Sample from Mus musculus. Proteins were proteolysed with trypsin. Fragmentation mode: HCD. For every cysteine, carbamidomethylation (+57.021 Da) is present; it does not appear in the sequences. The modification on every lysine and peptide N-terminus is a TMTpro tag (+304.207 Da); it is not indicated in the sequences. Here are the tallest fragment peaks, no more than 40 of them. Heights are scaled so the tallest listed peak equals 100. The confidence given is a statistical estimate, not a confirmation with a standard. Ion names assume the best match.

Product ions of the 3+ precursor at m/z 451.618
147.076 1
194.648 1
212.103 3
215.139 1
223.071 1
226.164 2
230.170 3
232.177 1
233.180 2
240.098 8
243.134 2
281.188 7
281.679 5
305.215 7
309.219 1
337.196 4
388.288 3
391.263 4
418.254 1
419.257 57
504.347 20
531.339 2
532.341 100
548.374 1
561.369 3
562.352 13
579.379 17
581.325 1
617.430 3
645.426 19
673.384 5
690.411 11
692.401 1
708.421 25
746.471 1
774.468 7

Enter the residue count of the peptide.
Residue count: 7.

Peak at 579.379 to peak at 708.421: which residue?
The residue mass of glutamate (E) is 129.043, which matches the gap of 129.042.

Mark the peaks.
226.16 y1++ +K; 579.38 y3+ +AG; 708.42 y4+ +E; 419.26 b1+ +N; 532.34 b2+ +L; 645.43 b3+ +L; 774.47 b4+ +E; 561.37 y3-H2O+; 562.35 y3-NH3+; 281.68 y3-NH3++; 690.41 y4-H2O+; 391.26 a1+; 504.35 a2+; 617.43 a3+; 746.47 a4+; 215.14 int LE-CO; 243.13 int LE; 305.22 intact tag

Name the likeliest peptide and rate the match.
NLLEAGK
P(correct): 95%